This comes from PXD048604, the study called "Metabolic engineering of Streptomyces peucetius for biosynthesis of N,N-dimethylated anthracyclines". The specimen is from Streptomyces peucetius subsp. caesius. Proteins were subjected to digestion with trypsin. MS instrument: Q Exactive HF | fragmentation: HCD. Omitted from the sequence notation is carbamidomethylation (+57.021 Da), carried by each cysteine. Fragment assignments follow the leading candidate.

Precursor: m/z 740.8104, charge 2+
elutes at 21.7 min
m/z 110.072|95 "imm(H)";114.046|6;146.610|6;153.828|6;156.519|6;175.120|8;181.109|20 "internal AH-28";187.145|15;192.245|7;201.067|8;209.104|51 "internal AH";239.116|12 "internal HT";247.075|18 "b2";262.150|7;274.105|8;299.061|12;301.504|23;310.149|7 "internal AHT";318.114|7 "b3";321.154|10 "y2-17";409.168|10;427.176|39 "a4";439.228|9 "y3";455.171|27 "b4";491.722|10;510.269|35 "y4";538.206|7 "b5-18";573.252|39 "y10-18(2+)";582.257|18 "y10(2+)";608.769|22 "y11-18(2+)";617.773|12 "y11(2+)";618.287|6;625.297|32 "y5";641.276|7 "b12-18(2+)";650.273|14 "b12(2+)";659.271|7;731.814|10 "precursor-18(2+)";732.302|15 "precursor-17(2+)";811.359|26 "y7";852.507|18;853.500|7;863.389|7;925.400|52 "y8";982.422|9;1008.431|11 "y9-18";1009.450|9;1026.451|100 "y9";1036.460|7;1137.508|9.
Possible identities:
1. MDAHTNADDATRY: very strong
Theoretical neutral mass: 1479.6049 Da
Precursor error: +0.9 ppm
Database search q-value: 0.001
Source protein: Pyruvate dehydrogenase (Acetyl-transferring) E1 component subunit alpha (pdhA, A0ABY6IHU1)
Location: 276-288
Protein's organism: Streptomyces peucetius
Residues whose order the peaks leave open: M1-D2, A7-D8, T11-R12